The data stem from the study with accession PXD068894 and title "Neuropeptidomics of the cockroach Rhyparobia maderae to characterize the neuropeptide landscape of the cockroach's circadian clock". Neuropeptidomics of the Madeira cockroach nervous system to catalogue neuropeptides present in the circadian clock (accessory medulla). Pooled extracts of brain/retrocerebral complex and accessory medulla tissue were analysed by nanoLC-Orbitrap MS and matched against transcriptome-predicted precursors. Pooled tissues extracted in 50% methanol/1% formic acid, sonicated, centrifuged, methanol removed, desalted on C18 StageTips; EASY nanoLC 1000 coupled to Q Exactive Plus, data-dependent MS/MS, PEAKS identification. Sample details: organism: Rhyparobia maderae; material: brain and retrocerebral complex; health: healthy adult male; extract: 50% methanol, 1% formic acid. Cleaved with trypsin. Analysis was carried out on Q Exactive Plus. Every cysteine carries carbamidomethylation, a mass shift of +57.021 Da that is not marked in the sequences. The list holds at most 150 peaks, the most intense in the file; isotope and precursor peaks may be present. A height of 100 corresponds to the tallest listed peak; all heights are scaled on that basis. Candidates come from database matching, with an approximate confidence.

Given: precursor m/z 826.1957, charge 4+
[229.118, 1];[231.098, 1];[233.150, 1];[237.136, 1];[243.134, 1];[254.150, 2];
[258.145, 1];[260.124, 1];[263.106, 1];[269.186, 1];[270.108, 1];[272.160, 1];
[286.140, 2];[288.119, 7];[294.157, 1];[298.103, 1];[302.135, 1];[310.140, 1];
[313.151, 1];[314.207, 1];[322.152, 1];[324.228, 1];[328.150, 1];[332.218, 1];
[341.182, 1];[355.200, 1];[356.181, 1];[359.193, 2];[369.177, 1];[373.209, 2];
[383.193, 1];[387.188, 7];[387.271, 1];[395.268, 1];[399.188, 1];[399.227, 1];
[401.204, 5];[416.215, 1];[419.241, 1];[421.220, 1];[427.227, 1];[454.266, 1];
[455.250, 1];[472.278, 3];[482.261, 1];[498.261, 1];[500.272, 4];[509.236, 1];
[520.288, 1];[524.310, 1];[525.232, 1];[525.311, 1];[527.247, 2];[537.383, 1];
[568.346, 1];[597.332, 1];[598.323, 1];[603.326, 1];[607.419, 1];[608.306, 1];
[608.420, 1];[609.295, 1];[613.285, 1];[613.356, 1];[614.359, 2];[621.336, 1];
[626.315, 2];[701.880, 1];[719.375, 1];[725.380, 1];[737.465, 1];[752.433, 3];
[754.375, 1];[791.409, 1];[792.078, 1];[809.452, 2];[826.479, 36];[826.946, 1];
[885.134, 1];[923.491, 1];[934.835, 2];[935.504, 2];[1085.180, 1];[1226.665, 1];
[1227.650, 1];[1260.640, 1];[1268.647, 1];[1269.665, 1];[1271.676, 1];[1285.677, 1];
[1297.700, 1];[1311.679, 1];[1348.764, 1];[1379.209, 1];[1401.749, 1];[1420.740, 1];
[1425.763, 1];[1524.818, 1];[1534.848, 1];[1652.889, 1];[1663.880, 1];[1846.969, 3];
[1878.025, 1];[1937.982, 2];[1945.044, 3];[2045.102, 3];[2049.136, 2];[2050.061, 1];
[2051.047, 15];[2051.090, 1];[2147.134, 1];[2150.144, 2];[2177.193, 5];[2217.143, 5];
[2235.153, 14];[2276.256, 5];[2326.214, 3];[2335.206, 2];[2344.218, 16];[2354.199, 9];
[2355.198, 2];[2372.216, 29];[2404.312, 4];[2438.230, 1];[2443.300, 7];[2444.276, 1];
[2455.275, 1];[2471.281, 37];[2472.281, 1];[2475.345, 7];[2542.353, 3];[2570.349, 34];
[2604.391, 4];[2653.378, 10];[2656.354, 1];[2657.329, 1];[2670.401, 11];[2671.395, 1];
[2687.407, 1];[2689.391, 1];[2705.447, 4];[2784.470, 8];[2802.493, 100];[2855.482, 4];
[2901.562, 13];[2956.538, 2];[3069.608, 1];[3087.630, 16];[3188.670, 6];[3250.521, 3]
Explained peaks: 254.150 internal AIS-18, 258.145 internal SLG, 260.124 a3, 270.108 b3-18, 272.160 internal AIS, 288.119 b3, 314.207 internal TVL, 359.193 a4, 369.177 b4-18, 387.188 b4, 472.278 a5, 482.261 b5-18, 500.272 b5, 613.356 b6, 626.315 b14(2+), 725.380 y14-18(2+), 934.835 y29(3+), 1401.749 y29(2+), 2051.090 y20, 2276.256 b25, 2689.391 y28, 2784.470 y29-18, 2802.493 y29
Match: GETVLIHSGSGGVGQAAISIALSLGCRVFTTVGS
Match confidence: uncertain